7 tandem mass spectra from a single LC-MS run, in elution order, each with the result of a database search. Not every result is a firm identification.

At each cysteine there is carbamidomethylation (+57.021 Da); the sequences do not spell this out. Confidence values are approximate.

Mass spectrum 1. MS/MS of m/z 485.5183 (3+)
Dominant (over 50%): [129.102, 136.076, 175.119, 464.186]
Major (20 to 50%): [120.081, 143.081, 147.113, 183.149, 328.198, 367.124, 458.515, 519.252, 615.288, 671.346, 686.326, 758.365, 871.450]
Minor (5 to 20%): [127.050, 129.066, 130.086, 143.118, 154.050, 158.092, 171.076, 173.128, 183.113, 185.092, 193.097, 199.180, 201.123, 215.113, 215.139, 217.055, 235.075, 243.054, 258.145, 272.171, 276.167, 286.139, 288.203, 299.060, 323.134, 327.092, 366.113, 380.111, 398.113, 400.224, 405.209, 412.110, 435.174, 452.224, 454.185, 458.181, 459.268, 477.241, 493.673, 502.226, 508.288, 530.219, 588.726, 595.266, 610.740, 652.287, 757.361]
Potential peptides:
  SM[Oxidation]YEEEINETR with a calcium ion in place of two protons (+37.947 Da) (unlocalised) [high]
Neutral mass: 1453.533 Da
Ions assigned: y1 at 175.119, y2 at 276.167, y3 at 405.209, y4 at 519.252, y9++ at 610.740, b2 at 235.075, y1-NH3 at 158.092, y4-NH3 at 502.226, b2-CH4SO at 171.076, precursor-CH4SO+++ at 464.186, imm(Y) at 136.076

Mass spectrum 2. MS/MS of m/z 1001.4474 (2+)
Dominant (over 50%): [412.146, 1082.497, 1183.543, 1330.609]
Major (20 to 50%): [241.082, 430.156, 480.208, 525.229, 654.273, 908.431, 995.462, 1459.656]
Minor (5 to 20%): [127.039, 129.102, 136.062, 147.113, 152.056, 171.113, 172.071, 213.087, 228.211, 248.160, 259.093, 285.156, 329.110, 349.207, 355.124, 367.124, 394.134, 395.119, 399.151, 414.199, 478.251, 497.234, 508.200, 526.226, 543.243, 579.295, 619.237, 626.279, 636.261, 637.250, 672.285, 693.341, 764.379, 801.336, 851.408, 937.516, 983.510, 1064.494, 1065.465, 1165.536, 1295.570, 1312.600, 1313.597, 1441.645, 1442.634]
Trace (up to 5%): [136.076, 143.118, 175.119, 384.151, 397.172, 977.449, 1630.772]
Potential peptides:
  [Acetyl]-SENGLEFTSSGSANTETTK [low]
Neutral mass: 2000.880 Da
Ions assigned: y1 at 147.113, y2 at 248.160, y3 at 349.207, y4 at 478.251, y5 at 579.295, y6 at 693.341, y7 at 764.379, y8 at 851.408, y9 at 908.431, y10 at 995.462, y11 at 1082.497, y12 at 1183.543, y13 at 1330.609, y14 at 1459.656, b2 at 259.093, b4 at 430.156, b5 at 543.243, b6 at 672.285, y1-H2O at 129.102, y10-H2O at 977.449, y11-H2O at 1064.494, y11-NH3 at 1065.465, y12-H2O at 1165.536, y13-H2O at 1312.600, y13-NH3 at 1313.597, y14-H2O at 1441.645, y14-NH3 at 1442.634, b2-H2O at 241.082, b3-H2O at 355.124, b4-H2O at 412.146, b5-H2O at 525.229, b6-H2O at 654.273, b7-H2O at 801.336, GL-CO internal at 143.118, GL internal at 171.113, NG internal at 172.071, NGL internal at 285.156, ENGL internal at 414.199

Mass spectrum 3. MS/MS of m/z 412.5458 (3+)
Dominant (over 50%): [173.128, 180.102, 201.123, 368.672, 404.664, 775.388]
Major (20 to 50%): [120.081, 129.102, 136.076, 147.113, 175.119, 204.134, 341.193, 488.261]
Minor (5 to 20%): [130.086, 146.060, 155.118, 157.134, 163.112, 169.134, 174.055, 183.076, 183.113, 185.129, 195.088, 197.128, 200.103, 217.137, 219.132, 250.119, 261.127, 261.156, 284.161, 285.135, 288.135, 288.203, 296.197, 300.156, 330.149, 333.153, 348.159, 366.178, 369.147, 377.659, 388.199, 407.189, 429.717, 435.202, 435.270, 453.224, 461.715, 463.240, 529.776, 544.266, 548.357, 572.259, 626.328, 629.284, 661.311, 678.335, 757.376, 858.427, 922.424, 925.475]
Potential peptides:
  LSLM[Oxidation]PW[Trp->Kynurenin]FHGK [high]
Modifications: oxidation on M4 and oxidation to kynurenine on W6
Backbone bonds with an ion: 8 of 9
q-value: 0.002
Neutral mass: 1234.616 Da
Ions assigned: y1 at 147.113, y2 at 204.134, y3 at 341.193, y4 at 488.261, y5 at 678.335, y6 at 775.388, y6++ at 388.199, y7 at 922.424, y7++ at 461.715, b2 at 201.123, y1-H2O at 129.102, y1-NH3 at 130.086, y5-NH3 at 661.311, y7-CH4SO at 858.427, y7-CH4SO++ at 429.717, b2-H2O at 183.113, b3-H2O at 296.197, a2 at 173.128, SLM[Oxidation]-H2O internal at 330.149, SLM[Oxidation] internal at 348.159, PW[Trp->Kynurenin]F internal at 435.202, PW[Trp->Kynurenin]FH internal at 572.259, PW[Trp->Kynurenin]FHG internal at 629.284, imm(F) at 120.081

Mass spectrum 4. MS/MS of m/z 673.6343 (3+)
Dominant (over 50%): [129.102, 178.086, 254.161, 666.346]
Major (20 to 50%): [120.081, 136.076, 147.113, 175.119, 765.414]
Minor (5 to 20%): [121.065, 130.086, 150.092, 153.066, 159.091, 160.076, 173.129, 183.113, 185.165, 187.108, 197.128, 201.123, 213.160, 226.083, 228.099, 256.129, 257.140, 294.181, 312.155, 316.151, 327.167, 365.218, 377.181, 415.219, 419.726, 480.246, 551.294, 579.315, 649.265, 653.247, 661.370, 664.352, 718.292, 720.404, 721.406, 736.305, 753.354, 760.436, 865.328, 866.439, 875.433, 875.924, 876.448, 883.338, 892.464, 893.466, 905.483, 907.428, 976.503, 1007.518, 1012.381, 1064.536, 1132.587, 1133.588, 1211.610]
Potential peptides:
  RPS[Phospho]LDSM[Oxidation]ENQVSVDAFK [high]
Modifications: phosphorylation on S3 and oxidation on M7
Backbone bonds with an ion: 13 of 16
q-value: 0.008
Neutral mass: 2017.881 Da
Ions assigned: y1 at 147.113, y2 at 294.181, y3 at 365.218, y3++ at 183.113, y4 at 480.246, y5 at 579.315, y6 at 666.346, y7 at 765.414, y8 at 893.466, y9 at 1007.518, b2 at 254.161, b5 at 649.265, b6 at 736.305, b7 at 883.338, b8 at 1012.381, y1-H2O at 129.102, y1-NH3 at 130.086, y8-NH3 at 876.448, b5-H3PO4 at 551.294, b6-H2O at 718.292, b7-H2O at 865.328, VS internal at 187.108, LDS internal at 316.151, imm(F) at 120.081

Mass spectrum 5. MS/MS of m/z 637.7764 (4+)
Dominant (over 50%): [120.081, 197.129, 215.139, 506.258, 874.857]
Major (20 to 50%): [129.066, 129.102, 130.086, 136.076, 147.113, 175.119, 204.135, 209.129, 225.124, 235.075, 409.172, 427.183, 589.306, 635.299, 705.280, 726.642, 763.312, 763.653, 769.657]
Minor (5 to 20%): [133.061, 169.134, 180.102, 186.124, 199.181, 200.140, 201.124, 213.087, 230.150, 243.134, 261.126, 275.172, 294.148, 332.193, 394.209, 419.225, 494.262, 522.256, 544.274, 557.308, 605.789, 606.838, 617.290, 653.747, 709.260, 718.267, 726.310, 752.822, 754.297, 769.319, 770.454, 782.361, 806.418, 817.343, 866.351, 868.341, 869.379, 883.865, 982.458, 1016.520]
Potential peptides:
  EIETYHNLLEGGQEDFESSGAGK with a potassium ion in place of a proton (+37.956 Da); the site is not settled [high]
Neutral mass: 2547.076 Da
Ions assigned: y1 at 147.113, y2 at 204.135, y3 at 275.172, y4 at 332.193, y5 at 419.225, y6 at 506.258, y7 at 635.299, y8 at 782.361, y13++ at 653.747, y14++ at 718.267, y20+++ at 726.310, y21+++ at 769.319, b2 at 243.134, b15++ at 883.865, y1-H2O at 129.102, y1-NH3 at 130.086, y2-H2O at 186.124, y7-H2O at 617.290, y14-H2O++ at 709.260, b2-H2O at 225.124, b7-H2O at 869.379, b8-H2O at 982.458, b14-H2O++ at 817.343, b15-H2O++ at 874.857, a2 at 215.139, GA internal at 129.066, imm(F) at 120.081, imm(Y) at 136.076, y20+++ M+1 at 726.642, y21+++ M+1 at 769.657

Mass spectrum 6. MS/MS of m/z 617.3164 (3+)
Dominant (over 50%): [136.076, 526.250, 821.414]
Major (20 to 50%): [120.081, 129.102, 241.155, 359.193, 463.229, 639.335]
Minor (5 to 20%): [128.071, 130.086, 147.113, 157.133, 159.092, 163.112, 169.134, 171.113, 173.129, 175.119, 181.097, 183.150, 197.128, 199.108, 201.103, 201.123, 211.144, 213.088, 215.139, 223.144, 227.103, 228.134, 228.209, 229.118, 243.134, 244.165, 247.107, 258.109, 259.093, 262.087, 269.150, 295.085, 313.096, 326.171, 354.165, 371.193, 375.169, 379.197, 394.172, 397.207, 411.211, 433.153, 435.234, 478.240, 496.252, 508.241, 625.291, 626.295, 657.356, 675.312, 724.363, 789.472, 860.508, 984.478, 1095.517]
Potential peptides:
  [Delta:H(2)C(2)]-ELQELVQYPVEHPDK [high]
Modifications: an acetaldehyde adduct on the N-terminus
Backbone bonds with an ion: 11 of 14
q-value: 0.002
Neutral mass: 1848.927 Da
Ions assigned: y1 at 147.113, y3 at 359.193, y4 at 496.252, y5 at 625.291, y6 at 724.363, y7 at 821.414, y7++ at 411.211, y8 at 984.478, b2 at 269.150, b3 at 397.207, b4 at 526.250, b5 at 639.335, y1-H2O at 129.102, y1-NH3 at 130.086, y4-H2O at 478.240, y9-NH3 at 1095.517, b3-H2O at 379.197, b4-H2O at 508.241, a1 at 128.071, a2 at 241.155, PV-CO internal at 169.134, PV internal at 197.128, VE-CO internal at 201.123, PD internal at 213.088, EL-CO internal at 215.139, VQ internal at 228.134, VE internal at 229.118, EL internal at 243.134, QE internal at 258.109, PVE internal at 326.171, LQE internal at 371.193, PVEH internal at 463.229, PVEHPD internal at 675.312, imm(Y) at 136.076

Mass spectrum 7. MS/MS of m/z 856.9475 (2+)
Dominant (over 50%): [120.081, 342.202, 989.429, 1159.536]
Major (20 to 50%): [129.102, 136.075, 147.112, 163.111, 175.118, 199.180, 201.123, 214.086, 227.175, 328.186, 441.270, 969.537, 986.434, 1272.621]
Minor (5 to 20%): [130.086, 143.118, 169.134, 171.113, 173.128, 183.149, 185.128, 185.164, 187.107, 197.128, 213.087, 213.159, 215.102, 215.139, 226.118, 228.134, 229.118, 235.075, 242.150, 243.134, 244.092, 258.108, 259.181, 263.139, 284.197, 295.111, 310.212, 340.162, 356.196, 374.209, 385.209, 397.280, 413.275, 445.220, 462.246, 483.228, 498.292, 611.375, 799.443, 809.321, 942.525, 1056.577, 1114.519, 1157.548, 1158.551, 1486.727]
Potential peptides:
  ILDVIGLPGEEDW[Trp->Kynurenin]PR [high]
Modifications: oxidation to kynurenine on W13
Backbone bonds with an ion: 8 of 14
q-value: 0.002
Neutral mass: 1711.880 Da
Ions assigned: y1 at 175.118, y3 at 462.246, y8 at 989.429, y10 at 1159.536, y11 at 1272.621, y13 at 1486.727, b2 at 227.175, b3 at 342.202, b4 at 441.270, b6 at 611.375, y3-NH3 at 445.220, a2 at 199.180, a4 at 413.275, IGL internal at 284.197, LDV internal at 328.186, DVIG internal at 385.209

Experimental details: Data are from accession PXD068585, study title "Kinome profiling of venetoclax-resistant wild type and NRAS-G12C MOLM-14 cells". Source organism: Homo sapiens. Conditions of this sample: strain: MOLM-14; material: cells; genotype: NRAS G12C; extract: multiplexed kinase inhibitor bead enrichment. The proteins had been digested by trypsin. Instrument used: Q Exactive HF. Fragmentation used: HCD.